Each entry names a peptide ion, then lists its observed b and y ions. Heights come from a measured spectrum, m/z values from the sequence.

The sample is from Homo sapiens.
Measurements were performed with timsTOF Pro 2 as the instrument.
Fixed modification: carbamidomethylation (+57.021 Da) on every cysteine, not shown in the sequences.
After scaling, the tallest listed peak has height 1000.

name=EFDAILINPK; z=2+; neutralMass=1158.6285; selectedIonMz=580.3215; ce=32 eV
#m/e,Abund,assignment
244.17,115,y2
277.12,72,b2
358.21,250,y3
392.15,104,b3
463.18,144,b4
471.29,188,y4
576.27,78,b5
584.38,1000,y5
689.35,55,b6
697.46,570,y6
768.50,146,y7
802.43,42,b7
883.52,483,y8
916.48,21,b8
1030.59,9,y9

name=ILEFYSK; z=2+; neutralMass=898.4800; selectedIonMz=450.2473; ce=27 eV
#m/e,Abund,assignment
227.18,61,b2
234.14,81,y2
356.22,15,b3
397.21,151,y3
503.29,54,b4
544.28,333,y4
673.32,1000,y5
753.38,57,b6
786.40,430,y6

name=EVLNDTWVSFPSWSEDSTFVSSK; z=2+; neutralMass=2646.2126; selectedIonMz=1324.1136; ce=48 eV
#m/e,Abund,assignment
234.14,470,y2
321.18,590,y3
342.20,470,b3
567.31,1000,y5
668.36,494,y6
672.32,301,b6
858.40,578,b7
870.42,940,y8
957.47,374,b8
999.46,542,y9
1044.50,120,b9
1086.49,145,y10
1191.57,506,b10
1456.66,265,y13

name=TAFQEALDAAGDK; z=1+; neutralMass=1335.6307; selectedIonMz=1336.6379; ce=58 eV
#m/e,Abund,assignment
390.20,927,y4
448.22,134,b4
461.24,585,y5
576.26,878,y6
577.26,671,b5
648.30,427,b6
689.35,768,y7
760.38,671,y8
761.38,512,b7
876.41,146,b8
889.43,1000,y9
947.45,427,b9
1017.48,146,y10
1018.48,683,b10
1075.51,585,b11
1164.55,720,y11
1190.53,598,b12

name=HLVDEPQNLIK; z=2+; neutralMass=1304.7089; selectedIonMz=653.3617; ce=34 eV
#m/e,Abund,assignment
251.15,612,b2
260.20,122,y2
350.22,375,b3
373.28,177,y3
465.25,296,b4
487.32,121,y4
594.29,641,b5
615.38,64,y5
691.34,162,b6
712.44,466,y6
819.40,340,b7
841.48,488,y7
933.44,391,b8
956.50,543,y8
1046.53,399,b9
1055.57,1000,y9
1159.61,129,b10
1168.66,276,y10

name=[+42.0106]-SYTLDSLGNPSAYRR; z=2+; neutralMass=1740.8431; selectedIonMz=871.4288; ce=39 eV
#m/e,Abund,assignment
394.16,674,b3
507.24,360,b4
622.27,112,b5
749.41,124,y6
863.45,461,y7
1033.55,427,y9
1177.54,270,b11
1235.61,1000,y11
1567.74,270,b14

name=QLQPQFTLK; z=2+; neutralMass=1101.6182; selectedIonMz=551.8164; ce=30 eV
#m/e,Abund,assignment
242.15,245,b2
260.20,37,y2
361.24,104,y3
370.21,182,b3
508.31,279,y4
636.37,201,y5
733.42,1000,y6
861.48,368,y7
974.57,264,y8

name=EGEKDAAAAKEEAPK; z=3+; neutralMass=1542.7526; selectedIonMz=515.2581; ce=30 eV
#m/e,Abund,assignment
244.17,557,y2
315.20,250,y3
315.64,345,b6++
316.11,242,b3
351.16,277,b7++
351.20,420,y6++
386.68,129,b8++
386.71,345,y7++
422.20,38,b9++
422.23,99,y8++
444.25,322,y4
457.75,250,y9++
493.27,633,y10++
550.76,455,b11++
550.78,295,y11++
559.24,606,b5
573.29,1000,y5
614.83,409,y12++
615.29,273,b12++
630.27,208,b6
650.80,371,b13++
679.35,330,y13++
699.33,568,b14++
701.31,303,b7
701.38,599,y6
707.86,348,y14++
772.35,398,b8
772.42,625,y7
843.38,538,b9
843.46,492,y8
914.49,95,y9
971.48,125,b10
985.53,91,y10
1100.56,42,y11

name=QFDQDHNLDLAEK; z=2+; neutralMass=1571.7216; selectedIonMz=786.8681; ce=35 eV
#m/e,Abund,assignment
460.28,1000,y4
519.22,594,b4
575.30,641,y5
634.25,594,b5
688.39,625,y6
771.31,609,b6
885.35,828,b7
939.49,422,y8
1054.52,156,y9
1113.46,156,b9
1182.57,828,y10
1297.58,156,b11
1297.60,375,y11
1426.62,422,b12
1444.67,328,y12

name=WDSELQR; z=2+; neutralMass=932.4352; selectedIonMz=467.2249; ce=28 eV
#m/e,Abund,assignment
303.18,157,y2
416.26,122,y3
545.30,255,y4
631.27,138,b5
632.34,454,y5
747.36,1000,y6

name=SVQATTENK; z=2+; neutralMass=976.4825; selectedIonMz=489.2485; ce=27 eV
#m/e,Abund,assignment
261.16,113,y2
315.17,219,b3
386.20,265,b4
390.20,283,y3
487.25,81,b5
491.25,159,y4
592.29,520,y5
663.33,869,y6
717.34,152,b7
791.39,1000,y7

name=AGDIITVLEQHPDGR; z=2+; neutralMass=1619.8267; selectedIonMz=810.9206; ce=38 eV
#m/e,Abund,assignment
232.14,1000,y2
357.18,975,b4
444.22,888,y4
470.26,300,b5
571.31,300,b6
581.28,737,y5
670.38,125,b7
709.34,462,y6
783.46,1000,b8
838.38,688,y7
912.50,475,b9
951.46,612,y8
1040.56,638,b10
1050.53,475,y9
1151.58,663,y10
1177.62,325,b11
1264.66,137,y11
1389.70,125,b13